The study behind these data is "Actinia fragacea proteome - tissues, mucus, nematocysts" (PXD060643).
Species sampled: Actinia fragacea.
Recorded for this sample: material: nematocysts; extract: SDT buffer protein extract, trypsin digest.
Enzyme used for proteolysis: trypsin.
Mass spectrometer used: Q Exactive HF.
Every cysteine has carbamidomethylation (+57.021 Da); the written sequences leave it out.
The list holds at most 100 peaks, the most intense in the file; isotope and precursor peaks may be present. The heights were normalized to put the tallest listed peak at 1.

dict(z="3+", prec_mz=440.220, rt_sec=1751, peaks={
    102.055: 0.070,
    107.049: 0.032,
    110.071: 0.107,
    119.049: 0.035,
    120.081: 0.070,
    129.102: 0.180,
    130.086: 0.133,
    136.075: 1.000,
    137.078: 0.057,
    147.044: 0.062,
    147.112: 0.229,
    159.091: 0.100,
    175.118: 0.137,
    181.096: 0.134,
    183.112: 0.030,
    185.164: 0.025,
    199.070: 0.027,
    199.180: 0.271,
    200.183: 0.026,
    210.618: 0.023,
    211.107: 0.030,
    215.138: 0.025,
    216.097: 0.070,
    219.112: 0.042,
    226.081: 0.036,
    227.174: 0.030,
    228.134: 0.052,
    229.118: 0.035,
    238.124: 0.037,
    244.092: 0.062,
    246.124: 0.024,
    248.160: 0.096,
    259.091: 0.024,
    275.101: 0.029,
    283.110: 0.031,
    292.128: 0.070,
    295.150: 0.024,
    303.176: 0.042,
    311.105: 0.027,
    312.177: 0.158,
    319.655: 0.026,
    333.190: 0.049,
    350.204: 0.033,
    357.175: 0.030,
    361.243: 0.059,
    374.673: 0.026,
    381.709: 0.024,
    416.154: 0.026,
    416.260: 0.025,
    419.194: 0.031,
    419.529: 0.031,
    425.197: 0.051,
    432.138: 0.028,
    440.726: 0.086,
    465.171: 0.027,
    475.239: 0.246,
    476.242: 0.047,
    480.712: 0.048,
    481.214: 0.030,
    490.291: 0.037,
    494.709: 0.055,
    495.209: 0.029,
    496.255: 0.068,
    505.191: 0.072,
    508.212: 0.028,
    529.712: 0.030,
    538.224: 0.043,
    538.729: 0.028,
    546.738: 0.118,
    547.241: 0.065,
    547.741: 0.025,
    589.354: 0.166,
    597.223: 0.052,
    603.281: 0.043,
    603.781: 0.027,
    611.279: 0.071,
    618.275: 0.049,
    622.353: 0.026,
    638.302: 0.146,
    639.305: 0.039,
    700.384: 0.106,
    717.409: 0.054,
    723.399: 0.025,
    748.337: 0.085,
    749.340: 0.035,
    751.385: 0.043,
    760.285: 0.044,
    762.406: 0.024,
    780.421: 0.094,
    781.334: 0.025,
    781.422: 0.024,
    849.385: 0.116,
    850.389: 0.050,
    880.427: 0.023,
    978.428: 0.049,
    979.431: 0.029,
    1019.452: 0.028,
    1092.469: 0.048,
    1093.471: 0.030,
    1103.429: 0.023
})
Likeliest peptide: IINETHDYWK, confident, 99%
Modified residues: none; Explained intensity: 54%; Bonds covered: 9 of 9; Order not fixed by the main ion series: none
Peak assignments: imm. E 102.055 | imm. H 110.071 | y1-H2O 129.102 | y1-NH3 130.086 | imm. Y 136.075 | imm. Y isotope 137.078 | y1 147.112 | imm. W 159.091 | a2 199.180 | a2 isotope 200.183 | internal-NE-CO 216.097 | internal-NE-H2O 226.081 | b2 227.174 | internal-IN 228.134 | internal-NE 244.092 | y2 333.190 | internal-INE 357.175 | y5²⁺ 374.673 | internal-HDY 416.154 | y6²⁺ 425.197 | internal-DYW 465.171 | y7-H2O²⁺ 480.712 | y7-H2O²⁺ isotope 481.214 | y3 496.255 | y8-NH3²⁺ 538.224 | y8-NH3²⁺ isotope 538.729 | y8²⁺ 546.738 | y8²⁺ isotope 547.241 | y8²⁺ 2nd isotope 547.741 | y9²⁺ 603.281 | y9²⁺ isotope 603.781 | y4 611.279 | y5 748.337 | y5 isotope 749.340 | y6 849.385 | y6 isotope 850.389 | y7 978.428 | y7 isotope 979.431 | y8 1092.469 | y8 isotope 1093.471
Probably co-isolated: M[Oxidation]YEELYYHR, charge 3, m/z 440.53; its peaks: y1 175.118 | b2 311.105 | y2 312.177 | y3 475.239 | y4 638.302 | y5 751.385 | y6 880.427